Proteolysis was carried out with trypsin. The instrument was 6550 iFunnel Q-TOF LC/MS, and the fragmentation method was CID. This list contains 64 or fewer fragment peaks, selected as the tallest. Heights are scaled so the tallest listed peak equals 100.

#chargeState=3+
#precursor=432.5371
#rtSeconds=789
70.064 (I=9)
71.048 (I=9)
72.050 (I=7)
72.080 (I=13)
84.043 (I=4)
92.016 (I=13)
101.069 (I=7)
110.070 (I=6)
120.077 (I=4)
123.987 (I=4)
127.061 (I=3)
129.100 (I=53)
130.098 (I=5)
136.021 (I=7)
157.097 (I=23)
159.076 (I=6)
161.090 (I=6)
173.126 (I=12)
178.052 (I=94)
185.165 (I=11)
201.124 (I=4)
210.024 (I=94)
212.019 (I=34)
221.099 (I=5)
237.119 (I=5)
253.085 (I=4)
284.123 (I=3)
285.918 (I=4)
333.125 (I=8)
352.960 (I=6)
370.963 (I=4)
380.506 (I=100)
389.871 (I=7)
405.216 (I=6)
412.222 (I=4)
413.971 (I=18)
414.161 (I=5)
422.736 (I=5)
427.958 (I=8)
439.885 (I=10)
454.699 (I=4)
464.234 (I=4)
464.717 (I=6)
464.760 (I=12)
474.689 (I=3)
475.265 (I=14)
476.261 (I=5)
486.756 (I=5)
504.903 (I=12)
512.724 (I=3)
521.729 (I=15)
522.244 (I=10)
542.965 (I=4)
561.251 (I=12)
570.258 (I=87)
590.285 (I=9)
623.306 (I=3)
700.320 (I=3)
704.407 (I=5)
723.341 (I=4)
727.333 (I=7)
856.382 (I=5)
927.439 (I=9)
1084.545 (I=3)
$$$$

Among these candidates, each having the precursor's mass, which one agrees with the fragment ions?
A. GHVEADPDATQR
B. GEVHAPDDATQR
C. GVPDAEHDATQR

Option C, GVPDAEHDATQR.

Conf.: 99%
Fragment assignments:
  70.06 imm P
  72.08 imm V
  84.04 imm E-H2O
  110.07 imm H
  157.10 b(2)
  284.12 internal PDA
  380.51 y(10)³⁺
  475.27 y(4)
  512.72 y(9)-H2O²⁺
  521.73 y(9)²⁺
  561.25 b(11)²⁺
  570.26 y(10)²⁺
  590.29 y(5)
  856.38 y(7)
  927.44 y(8)